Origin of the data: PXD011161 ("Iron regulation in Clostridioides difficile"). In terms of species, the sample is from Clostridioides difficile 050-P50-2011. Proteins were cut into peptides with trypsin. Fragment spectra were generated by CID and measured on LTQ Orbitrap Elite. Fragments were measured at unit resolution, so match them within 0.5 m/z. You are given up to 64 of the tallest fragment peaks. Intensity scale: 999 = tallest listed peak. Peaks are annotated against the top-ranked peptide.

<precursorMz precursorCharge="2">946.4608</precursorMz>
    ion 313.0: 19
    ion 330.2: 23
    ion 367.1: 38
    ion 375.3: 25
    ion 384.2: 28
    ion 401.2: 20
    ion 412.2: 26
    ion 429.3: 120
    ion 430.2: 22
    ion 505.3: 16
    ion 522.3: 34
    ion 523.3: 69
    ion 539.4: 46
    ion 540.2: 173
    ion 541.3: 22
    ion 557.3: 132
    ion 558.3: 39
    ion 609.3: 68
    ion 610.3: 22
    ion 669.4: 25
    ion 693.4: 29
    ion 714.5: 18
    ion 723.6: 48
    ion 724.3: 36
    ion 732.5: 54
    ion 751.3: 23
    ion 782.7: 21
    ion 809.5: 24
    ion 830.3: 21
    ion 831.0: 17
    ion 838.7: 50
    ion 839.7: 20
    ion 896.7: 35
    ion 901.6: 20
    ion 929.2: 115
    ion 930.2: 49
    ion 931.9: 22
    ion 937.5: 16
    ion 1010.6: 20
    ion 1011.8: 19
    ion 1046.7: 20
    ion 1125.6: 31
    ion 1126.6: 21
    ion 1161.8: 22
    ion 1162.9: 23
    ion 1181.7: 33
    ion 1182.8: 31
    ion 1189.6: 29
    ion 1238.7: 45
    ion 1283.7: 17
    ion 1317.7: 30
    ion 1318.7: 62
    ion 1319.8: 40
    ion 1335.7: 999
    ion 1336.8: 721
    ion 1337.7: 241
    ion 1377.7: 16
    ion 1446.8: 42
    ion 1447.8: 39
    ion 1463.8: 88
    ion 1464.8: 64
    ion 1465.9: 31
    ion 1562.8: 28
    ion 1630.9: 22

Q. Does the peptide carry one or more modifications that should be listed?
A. None to report.

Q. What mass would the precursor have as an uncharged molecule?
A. That works out to 1890.907 Da: (m/z − 1.00728) × 2.

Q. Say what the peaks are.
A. [(1335.7, "y(13)"), (1336.8, "y(13) iso1"), (540.2, "b(5)-NH3"), (557.3, "b(5)"), (429.3, "b(4)"), (1463.8, "y(14)"), (609.3, "y(5)"), (1464.8, "y(14) iso1"), (1318.7, "y(13)-NH3"), (732.5, "y(14)²⁺"), (539.4, "b(5)-H2O"), (1238.7, "y(12)"), (1446.8, "y(14)-NH3"), (1319.8, "y(13)-NH3 iso1"), (558.3, "b(5) iso1"), (1447.8, "y(14)-NH3 iso1"), (522.3, "y(4)"), (1181.7, "y(11)"), (1317.7, "y(13)-H2O"), (693.4, "b(7)-H2O"), (1562.8, "y(15)"), (412.2, "b(4)-NH3"), (375.3, "y(3)"), (809.5, "y(7)"), (751.3, "b(8)-NH3"), (330.2, "b(3)"), (430.2, "b(4) iso1"), (1630.9, "b(16)"), (610.3, "y(5) iso1"), (541.3, "b(5)-NH3 iso1"), (1283.7, "b(13)"), (505.3, "y(4)-NH3")]

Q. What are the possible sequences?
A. TNNVQPGGNNSSLSFLDK
Certainty: very strong
Not ruled out: none

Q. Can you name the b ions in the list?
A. b3, b4, b5, b13 and b16.

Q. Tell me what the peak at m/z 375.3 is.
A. Peak at m/z 375.3, assigned y(3): the last 3 residues (LDK), charge 1+.

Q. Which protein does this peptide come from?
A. Permease (CD630_27040, Q183D7), residues 5 to 22.